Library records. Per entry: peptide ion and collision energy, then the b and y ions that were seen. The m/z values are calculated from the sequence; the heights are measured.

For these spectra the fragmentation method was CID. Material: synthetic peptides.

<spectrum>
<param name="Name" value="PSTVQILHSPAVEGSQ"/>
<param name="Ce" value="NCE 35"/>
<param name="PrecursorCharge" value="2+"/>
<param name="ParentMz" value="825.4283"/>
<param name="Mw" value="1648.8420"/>
<mz>234.108 291.130 385.208 420.173 482.267 512.757 513.267 519.241 530.793 566.311 590.278 615.846 626.351 633.328 680.367 682.862 687.331 708.878 733.386 739.435 752.394 774.363 776.902 876.494 911.422 963.526 1024.506 1060.579 1131.616 1137.590 1230.684 1265.648 1359.727 1364.717 1416.748 1465.765 1503.780</mz>
<i>2 5 7 16 11 2 8 10 3 22 5 19 18 4 52 3 45 26 15 21 97 49 31 34 30 38 32 5 32 21 100 9 32 4 14 1 11</i>
<assignment>"y2" "y3" "b4" "y4" "b9++" "y10++" "b5" "y5" "b10++" "b11++" "y6" "b12++" "b6" "y12++" "b13++" "y13++" "y7" "b14++" "y14++" "b7" "b15++" "y8" "y15++" "b8" "y9" "b9" "y10" "b10" "b11" "y11" "b12" "y12" "b13" "y13" "b14" "y14" "b15"</assignment>
</spectrum>

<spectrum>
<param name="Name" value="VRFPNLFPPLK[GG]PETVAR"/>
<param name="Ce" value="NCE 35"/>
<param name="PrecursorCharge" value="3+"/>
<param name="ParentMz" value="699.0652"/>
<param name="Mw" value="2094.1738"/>
<mz>336.687 364.216 403.245 437.750 446.272 457.756 486.277 514.298 534.803 562.825 575.315 591.345 611.351 614.341 672.367 684.885 712.414 727.425 760.940 798.449 825.462 846.975 874.493 875.986 914.505 920.509 925.520 961.038 971.546 1027.589 1124.642 1181.683 1221.695 1423.821</mz>
<i>3 2 1 4 2 4 4 2 2 3 2 2 100 4 33 5 4 11 2 1 2 5 67 27 5 2 2 1 1 1 7 2 9 1</i>
<assignment>"y6++" "b6++" "b3" "b7++" "y4" "y7++" "b8++" "y8++" "b9++" "y9++" "y5" "b10++" "y10++" "b5" "y6" "y11++" "b11++" "b6" "b12++" "y13++" "b13++" "y14++" "b7" "b14++" "y7" "y15++" "b15++" "b16++" "b8" "y8" "y9" "b10" "y10" "b11"</assignment>
</spectrum>

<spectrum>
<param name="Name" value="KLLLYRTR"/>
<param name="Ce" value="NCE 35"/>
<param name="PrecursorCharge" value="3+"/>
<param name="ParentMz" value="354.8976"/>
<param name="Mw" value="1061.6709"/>
<mz>411.253 467.795 468.354</mz>
<i>52 100 62</i>
<assignment>"y6++" "y7++" "b4"</assignment>
</spectrum>

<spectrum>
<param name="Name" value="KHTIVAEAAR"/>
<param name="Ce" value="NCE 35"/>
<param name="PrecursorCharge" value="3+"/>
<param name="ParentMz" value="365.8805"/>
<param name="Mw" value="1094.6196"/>
<mz>159.100 175.119 223.622 240.650 246.156 259.140 266.161 290.184 308.674 317.193 325.703 390.224 415.740 425.743 446.236 461.261 480.293 484.270 517.273 579.361 616.341 650.398</mz>
<i>2 6 2 7 17 27 10 48 25 71 32 21 2 26 69 5 18 4 100 15 14 6</i>
<assignment>"y3++" "y1" "y4++" "b4++" "y2" "y5++" "b2" "b5++" "y6++" "y3" "b6++" "b7++" "y8++" "b8++" "y4" "b9++" "b4" "y9++" "y5" "b5" "y6" "b6"</assignment>
</spectrum>

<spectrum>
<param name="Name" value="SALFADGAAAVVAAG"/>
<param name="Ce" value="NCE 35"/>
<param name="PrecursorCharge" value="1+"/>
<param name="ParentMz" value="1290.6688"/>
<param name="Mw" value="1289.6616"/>
<mz>733.352 804.389 875.426 974.494 1073.563 1144.600 1215.637</mz>
<i>2 4 12 32 43 48 100</i>
<assignment>"b8" "b9" "b10" "b11" "b12" "b13" "b14"</assignment>
</spectrum>